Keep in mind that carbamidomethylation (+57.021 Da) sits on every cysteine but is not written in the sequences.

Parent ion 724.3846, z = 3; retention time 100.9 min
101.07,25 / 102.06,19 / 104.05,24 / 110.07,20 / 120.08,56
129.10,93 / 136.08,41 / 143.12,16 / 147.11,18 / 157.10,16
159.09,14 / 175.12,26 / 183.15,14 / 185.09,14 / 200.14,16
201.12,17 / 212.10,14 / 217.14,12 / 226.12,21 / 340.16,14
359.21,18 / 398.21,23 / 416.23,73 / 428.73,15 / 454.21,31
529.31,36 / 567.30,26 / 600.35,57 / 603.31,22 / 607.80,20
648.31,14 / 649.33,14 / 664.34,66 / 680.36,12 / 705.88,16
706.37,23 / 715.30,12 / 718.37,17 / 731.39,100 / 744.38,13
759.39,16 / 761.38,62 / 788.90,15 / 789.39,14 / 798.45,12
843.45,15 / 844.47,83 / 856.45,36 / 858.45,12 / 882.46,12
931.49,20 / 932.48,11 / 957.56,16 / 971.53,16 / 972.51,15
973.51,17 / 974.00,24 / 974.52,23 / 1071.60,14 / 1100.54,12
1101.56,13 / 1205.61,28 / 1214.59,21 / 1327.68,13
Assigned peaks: 175.12 (y1+) | 359.21 (y3+) | 416.23 (y4+) | 529.31 (y5+) | 600.35 (y6+) | 731.39 (y7+) | 844.47 (y8+) | 957.56 (y9+) | 1071.60 (y10+) | 705.88 (y14++) | 185.09 (b2+) | 398.21 (b4+) | 648.31 (b6+) | 761.38 (b7+) | 1100.54 (b11+) | 1214.59 (b12+) | 1327.68 (b13+) | 157.10 (a2+) | 718.37 (precursor-H2O+++) | 212.10 (internal-PN) | 340.16 (internal-PGGQ) | 454.21 (internal-PGGQN) | 101.07 (immonium Q) | 104.05 (immonium M) | 136.08 (immonium Y)
Possible sequences: {"SPNVSYLPGGQNLLMALGPSR": "99%"}
Mods: none | Precursor mass error: +5.3 ppm | Explained intensity: 48% | Backbone bonds with an ion: 13 of 20 | Neutral mass: 2170.132 Da | Order not fixed by the main ion series: S1-P2, N3-V4, S5-Y6, P8-Q11, P19-S20

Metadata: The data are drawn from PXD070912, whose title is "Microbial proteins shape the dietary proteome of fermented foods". Proteins were proteolysed with trypsin. For these measurements the instrument was Orbitrap Exploris 480 and fragmentation was done by HCD.